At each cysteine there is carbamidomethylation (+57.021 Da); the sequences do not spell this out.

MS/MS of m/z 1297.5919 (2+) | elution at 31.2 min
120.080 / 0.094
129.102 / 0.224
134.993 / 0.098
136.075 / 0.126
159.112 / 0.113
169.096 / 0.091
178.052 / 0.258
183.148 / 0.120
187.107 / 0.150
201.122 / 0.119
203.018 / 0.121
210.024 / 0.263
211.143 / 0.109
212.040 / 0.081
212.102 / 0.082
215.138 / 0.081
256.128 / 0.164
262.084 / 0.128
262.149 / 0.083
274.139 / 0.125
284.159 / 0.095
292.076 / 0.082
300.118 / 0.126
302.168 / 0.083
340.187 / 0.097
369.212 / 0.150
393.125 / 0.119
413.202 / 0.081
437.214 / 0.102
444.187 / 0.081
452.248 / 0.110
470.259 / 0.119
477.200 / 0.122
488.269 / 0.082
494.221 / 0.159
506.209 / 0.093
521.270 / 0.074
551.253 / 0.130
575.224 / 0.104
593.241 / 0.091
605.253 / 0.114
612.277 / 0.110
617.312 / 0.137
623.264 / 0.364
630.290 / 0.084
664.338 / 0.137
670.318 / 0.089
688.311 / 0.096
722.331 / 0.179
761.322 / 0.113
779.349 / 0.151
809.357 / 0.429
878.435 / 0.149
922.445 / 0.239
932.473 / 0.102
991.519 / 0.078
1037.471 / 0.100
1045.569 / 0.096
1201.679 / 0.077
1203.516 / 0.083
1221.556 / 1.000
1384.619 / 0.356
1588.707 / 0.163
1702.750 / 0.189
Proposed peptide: SVSLTCMINGFYPSDISVEW[+31.9898]EK (90%)
Modifications: dioxidation on W20; Calculated mass: 2593.1716 Da; Error: -0.9 ppm; Share of listed intensity explained: 65%; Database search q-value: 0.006; Observed mass: 2593.169 Da; Stretches of unproven order: S1-V2, L4-T5, C6-I8, G10-F11, P13-S14, W20-K22
Assigned peaks:
y3 +W[+31.9898]EK 494.221
y4 +E 623.264
y5 +V 722.331
y6 +S 809.357
y7 +I 922.445
y8 +D 1037.471
y10 +PS 1221.556
y11 +Y 1384.619
y13 +GF 1588.707
y14 +N 1702.750
b2 +SV 187.107
b3 +S 274.139
b5 +LT 488.269
y1-H2O 129.102
y3-NH3 477.200
y4-H2O 605.253
b2-H2O 169.096
b3-H2O 256.128
b4-H2O 369.212
b5-H2O 470.259
b6-H2O 630.290
b7-H2O 761.322
a2 159.112
int SL 201.122
int LT 215.138
int TC 262.084
int SLT-H2O 284.159
int CM 292.076
int PSD 300.118
int SLT 302.168
int TCM 393.125
int PSDI 413.202
int LTCM 506.209
Imm-F 120.080
Imm-Y 136.075

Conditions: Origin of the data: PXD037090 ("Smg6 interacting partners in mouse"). Organism: Mus musculus. The sample: material: testis lysate; treatment: control immunoprecipitation with rabbit IgG. The peptides result from digestion with trypsin. MS2 spectra: HCD, acquired on LTQ Orbitrap Elite.